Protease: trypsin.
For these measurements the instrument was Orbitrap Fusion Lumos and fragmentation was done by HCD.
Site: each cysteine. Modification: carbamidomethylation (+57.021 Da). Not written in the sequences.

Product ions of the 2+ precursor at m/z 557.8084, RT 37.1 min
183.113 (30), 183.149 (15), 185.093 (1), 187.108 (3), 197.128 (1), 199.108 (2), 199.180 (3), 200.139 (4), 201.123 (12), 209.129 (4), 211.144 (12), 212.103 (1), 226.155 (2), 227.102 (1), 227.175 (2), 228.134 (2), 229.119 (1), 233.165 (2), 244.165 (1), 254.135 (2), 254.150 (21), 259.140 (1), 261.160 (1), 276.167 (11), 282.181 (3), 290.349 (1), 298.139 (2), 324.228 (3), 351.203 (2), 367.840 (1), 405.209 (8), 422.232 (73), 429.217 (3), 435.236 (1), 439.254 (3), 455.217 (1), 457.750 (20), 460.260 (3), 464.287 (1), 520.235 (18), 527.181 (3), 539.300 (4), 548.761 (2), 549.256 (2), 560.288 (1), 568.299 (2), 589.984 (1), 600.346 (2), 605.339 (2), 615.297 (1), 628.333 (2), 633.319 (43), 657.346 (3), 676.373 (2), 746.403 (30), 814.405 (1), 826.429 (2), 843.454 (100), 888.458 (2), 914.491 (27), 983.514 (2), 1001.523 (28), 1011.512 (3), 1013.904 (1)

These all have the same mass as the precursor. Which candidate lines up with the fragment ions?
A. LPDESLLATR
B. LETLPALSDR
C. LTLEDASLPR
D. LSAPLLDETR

D, peptide LSAPLLDETR. Matched b and y ions stand at 4 for A, 1 for B, 2 for C and 11 for D.

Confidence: almost certain, 99%
Fragment matches:
- b2-H2O, 183.11
- int. PL-CO, 183.15
- int. LL-CO, 199.18
- b2, 201.12
- int. PL, 211.14
- int. LL, 227.18
- int. LD, 229.12
- a3, 244.17
- b3-H2O, 254.15
- y2-NH3, 259.14
- y2, 276.17
- int. APL, 282.18
- int. PLL, 324.23
- b4-H2O, 351.20
- y3, 405.21
- y7^2, 422.23
- int. PLLD, 439.25
- y8^2, 457.75
- b5-H2O, 464.29
- y4, 520.24
- int. PLLDE, 568.30
- y5, 633.32
- y6, 746.40
- y7-NH3, 826.43
- y7, 843.45
- y8, 914.49
- y9-H2O, 983.51
- y9, 1001.52